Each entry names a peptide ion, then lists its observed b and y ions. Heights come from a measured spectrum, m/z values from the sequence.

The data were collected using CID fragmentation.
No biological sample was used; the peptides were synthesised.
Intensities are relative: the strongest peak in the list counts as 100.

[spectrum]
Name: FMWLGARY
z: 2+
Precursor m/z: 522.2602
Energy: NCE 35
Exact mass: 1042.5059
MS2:
[182.081 4] y1;
[279.116 28] b2;
[338.182 5] y2;
[383.206 15] y6^2;
[409.219 9] y3;
[431.723 13] b7^2;
[448.726 3] y7^2;
[465.195 38] b3;
[466.241 99] y4;
[578.280 33] b4;
[579.325 46] y5;
[635.301 5] b5;
[706.338 3] b6;
[765.404 100] y6;
[862.439 11] b7;
[896.445 2] y7

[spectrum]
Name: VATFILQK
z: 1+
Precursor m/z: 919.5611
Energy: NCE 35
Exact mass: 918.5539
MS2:
[272.160 9] b3;
[275.171 15] y2;
[388.255 100] y3;
[419.229 40] b4;
[501.340 51] y4;
[532.313 57] b5;
[645.397 45] b6;
[648.408 70] y5;
[773.456 36] b7

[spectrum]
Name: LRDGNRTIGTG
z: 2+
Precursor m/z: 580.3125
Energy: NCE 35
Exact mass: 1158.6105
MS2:
[177.087 3] y2;
[234.108 5] y3;
[270.192 32] b2;
[356.696 21] b6^2;
[385.219 85] b3;
[407.220 18] b7^2;
[442.241 7] b4;
[448.240 4] y5;
[463.762 8] b8^2;
[492.273 11] b9^2;
[523.771 16] y10^2;
[542.797 34] b10^2;
[556.284 21] b5;
[604.341 5] y6;
[712.385 7] b6;
[718.384 5] y7;
[775.406 100] y8;
[890.433 85] y9

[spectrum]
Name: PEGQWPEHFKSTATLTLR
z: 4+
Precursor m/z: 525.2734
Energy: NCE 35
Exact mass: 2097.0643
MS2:
[175.119 12] y1;
[227.103 27] b2;
[251.671 5] y4^2;
[284.124 10] b3;
[288.203 12] y2;
[302.195 5] y5^2;
[337.713 2] y6^2;
[388.237 5] y7^2;
[389.251 100] y3;
[412.183 22] b4;
[425.579 18] y11^3;
[431.753 5] y8^2;
[441.875 8] b11^3;
[468.593 18] y12^3;
[475.558 12] b12^3;
[481.212 30] b8^2;
[495.801 15] y9^2;
[499.237 27] b13^3;
[500.944 38] y13^3;
[502.335 80] y4;
[532.920 8] b14^3;
[554.746 12] b9^2;
[562.970 25] y14^3;
[569.335 18] y10^2;
[570.614 22] b15^3;
[598.262 38] b5;
[603.382 75] y5;
[604.297 27] b16^3;
[605.656 8] y15^3;
[618.793 98] b10^2;
[624.664 100] y16^3;
[637.864 58] y11^2;
[641.992 10] b17^3;
[662.309 38] b11^2;
[667.678 50] y17^3;
[674.420 50] y6;
[695.315 12] b6;
[702.386 20] y12^2;
[712.833 10] b12^2;
[748.352 27] b13^2;
[750.912 77] y13^2;
[775.467 8] y7;
[798.876 27] b14^2;
[824.357 10] b7;
[843.952 18] y14^2;
[855.418 2] b15^2;
[862.499 12] y8;
[961.416 2] b8

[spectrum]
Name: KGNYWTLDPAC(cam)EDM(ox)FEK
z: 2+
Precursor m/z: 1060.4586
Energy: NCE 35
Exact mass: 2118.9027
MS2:
[570.259 6] y4;
[649.309 5] b5;
[685.286 2] y5;
[750.357 4] b6;
[814.329 2] y6;
[829.347 1] y13^2;
[863.441 11] b7;
[910.879 1] y14^2;
[967.900 1] y15^2;
[974.359 4] y7;
[978.468 100] b8;
[987.406 4] b16^2;
[996.411 6] y16^2;
[1045.396 1] y8;
[1142.449 91] y9;
[1146.558 4] b10;
[1257.476 15] y10;
[1306.589 4] b11;
[1370.560 6] y11;
[1435.631 4] b12;
[1471.608 9] y12;
[1550.658 9] b13;
[1657.687 4] y13

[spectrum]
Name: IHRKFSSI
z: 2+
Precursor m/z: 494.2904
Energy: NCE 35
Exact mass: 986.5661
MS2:
[219.134 5] y2;
[251.150 12] b2;
[341.711 4] b5^2;
[369.219 1] y6^2;
[385.227 11] b6^2;
[407.251 5] b3;
[428.743 45] b7^2;
[437.748 100] y7^2;
[453.234 4] y4;
[535.346 7] b4;
[581.329 3] y5;
[682.415 8] b5;
[737.430 16] y6;
[769.447 3] b6;
[856.479 2] b7;
[874.489 4] y7

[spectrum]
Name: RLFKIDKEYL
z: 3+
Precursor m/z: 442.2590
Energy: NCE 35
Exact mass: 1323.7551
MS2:
[132.102 5] y1;
[135.600 3] b2^2;
[270.192 4] b2;
[273.182 2] b4^2;
[276.655 1] y4^2;
[295.165 7] y2;
[329.724 29] b5^2;
[387.237 10] b6^2;
[390.711 24] y6^2;
[417.261 20] b3;
[424.208 18] y3;
[451.285 10] b7^2;
[454.758 1] y7^2;
[515.806 12] b8^2;
[528.292 3] y8^2;
[545.356 46] b4;
[552.303 9] y4;
[584.834 3] y9^2;
[597.338 100] b9^2;
[658.440 2] b5;
[667.330 33] y5;
[773.467 3] b6;
[780.414 10] y6

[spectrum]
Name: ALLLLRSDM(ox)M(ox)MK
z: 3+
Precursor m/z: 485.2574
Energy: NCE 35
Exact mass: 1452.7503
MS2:
[185.128 8] b2;
[298.213 4] b3;
[340.745 2] b6^2;
[411.297 3] b4;
[465.696 3] y7^2;
[522.238 14] y8^2;
[524.381 1] b5;
[578.780 25] y9^2;
[635.322 100] y10^2;
[691.864 1] y11^2;
[774.283 2] y6

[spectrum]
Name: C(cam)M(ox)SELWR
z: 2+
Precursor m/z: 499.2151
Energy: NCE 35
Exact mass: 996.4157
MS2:
[175.119 11] y1;
[308.073 21] b2;
[361.198 35] y2;
[395.105 4] b3;
[419.200 2] y6^2;
[474.282 30] y3;
[524.148 7] b4;
[603.325 18] y4;
[637.232 6] b5;
[690.357 100] y5;
[823.311 4] b6;
[837.392 4] y6

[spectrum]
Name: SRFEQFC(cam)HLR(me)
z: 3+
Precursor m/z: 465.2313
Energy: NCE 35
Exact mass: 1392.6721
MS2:
[189.135 19] y1;
[220.142 14] y3^2;
[244.140 17] b2;
[260.629 5] b4^2;
[300.158 22] y4^2;
[302.219 45] y2;
[324.659 5] b5^2;
[373.692 26] y5^2;
[391.209 14] b3;
[398.193 21] b6^2;
[437.721 63] y6^2;
[439.278 100] y3;
[478.208 4] b7^2;
[502.243 6] y7^2;
[520.251 36] b4;
[546.738 12] b8^2;
[575.777 16] y8^2;
[599.308 70] y4;
[603.280 12] b9^2;
[648.310 64] b5;
[653.827 2] y9^2;
[746.377 21] y5;
[795.378 31] b6;
[874.435 3] y6;
[955.409 10] b7

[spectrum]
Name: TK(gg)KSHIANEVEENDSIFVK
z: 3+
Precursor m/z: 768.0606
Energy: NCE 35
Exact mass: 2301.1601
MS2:
[246.181 4] y2;
[297.186 1] y5^2;
[344.193 14] b2;
[348.693 8] b5^2;
[354.700 1] y6^2;
[393.250 20] y3;
[405.235 15] b6^2;
[411.721 2] y7^2;
[440.754 22] b7^2;
[472.288 4] b3;
[476.243 2] y8^2;
[497.775 16] b8^2;
[506.334 8] y4;
[540.764 4] y9^2;
[559.320 4] b4;
[562.296 50] b9^2;
[590.298 56] y10^2;
[593.366 22] y5;
[611.831 85] b10^2;
[676.352 36] b11^2;
[696.379 13] b5;
[708.393 16] y6;
[711.841 11] y12^2;
[740.873 21] b12^2;
[747.360 9] y13^2;
[797.895 13] b13^2;
[803.902 3] y14^2;
[809.463 19] b6;
[822.436 30] y7;
[855.408 27] b14^2;
[872.431 6] y15^2;
[880.500 22] b7;
[898.924 14] b15^2;
[915.947 10] y16^2;
[951.478 47] y8;
[955.466 21] b16^2;
[979.995 14] y17^2;
[994.543 6] b8;
[1029.000 36] b17^2;
[1078.535 41] b18^2;
[1080.521 100] y9;
[1123.585 5] b9;
[1179.589 36] y10;
[1222.654 5] b10;
[1308.632 8] y11;
[1351.696 1] b11;
[1422.675 7] y12;
[1493.712 5] y13

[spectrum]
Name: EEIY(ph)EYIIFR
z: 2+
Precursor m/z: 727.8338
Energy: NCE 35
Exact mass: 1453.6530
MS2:
[259.092 2] b2;
[322.187 44] y2;
[356.213 1] y5^2;
[372.177 2] b3;
[435.271 83] y3;
[542.249 2] y7^2;
[548.355 32] y4;
[598.791 100] y8^2;
[615.206 5] b4;
[663.312 3] y9^2;
[711.419 25] y5;
[744.249 2] b5;
[840.461 16] y6;
[907.312 5] b6;
[1020.396 12] b7;
[1083.491 40] y7;
[1133.480 8] b8;
[1196.575 6] y8;
[1280.549 4] b9

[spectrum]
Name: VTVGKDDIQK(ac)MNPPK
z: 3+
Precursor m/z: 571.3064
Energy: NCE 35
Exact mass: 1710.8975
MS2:
[201.123 9] b2;
[244.166 2] y2;
[293.655 2] y5^2;
[300.192 6] b3;
[341.218 20] y3;
[358.185 1] b7^2;
[378.707 4] y6^2;
[414.727 1] b8^2;
[442.737 10] y7^2;
[455.261 6] y4;
[478.756 8] b9^2;
[485.308 5] b5;
[499.279 5] y8^2;
[556.792 2] y9^2;
[563.809 15] b10^2;
[586.302 14] y5;
[600.335 1] b6;
[614.306 3] y10^2;
[629.329 5] b11^2;
[678.353 2] y11^2;
[686.350 23] b12^2;
[706.864 61] y12^2;
[715.362 9] b7;
[734.877 6] b13^2;
[756.407 100] y6;
[783.403 9] b14^2;
[806.922 13] y14^2;
[828.446 7] b8;
[884.466 4] y7;
[956.505 2] b9

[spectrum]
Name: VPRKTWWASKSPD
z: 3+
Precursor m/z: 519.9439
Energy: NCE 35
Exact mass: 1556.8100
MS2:
[197.128 1] b2;
[231.098 33] y2;
[241.166 1] b4^2;
[267.132 2] y5^2;
[291.690 5] b5^2;
[302.650 2] y6^2;
[318.130 12] y3;
[353.230 4] b3;
[384.729 9] b6^2;
[395.690 6] y7^2;
[446.225 7] y4;
[477.769 27] b7^2;
[481.325 20] b4;
[488.730 16] y8^2;
[513.288 18] b8^2;
[533.257 15] y5;
[539.254 6] y9^2;
[556.804 12] b9^2;
[582.372 8] b5;
[603.301 2] y10^2;
[604.294 37] y6;
[620.851 100] b10^2;
[664.367 69] b11^2;
[681.352 4] y11^2;
[712.893 4] b12^2;
[729.878 10] y12^2;
[768.452 12] b6;
[790.373 13] y7;
[954.531 2] b7;
[1025.568 3] b8;
[1112.600 3] b9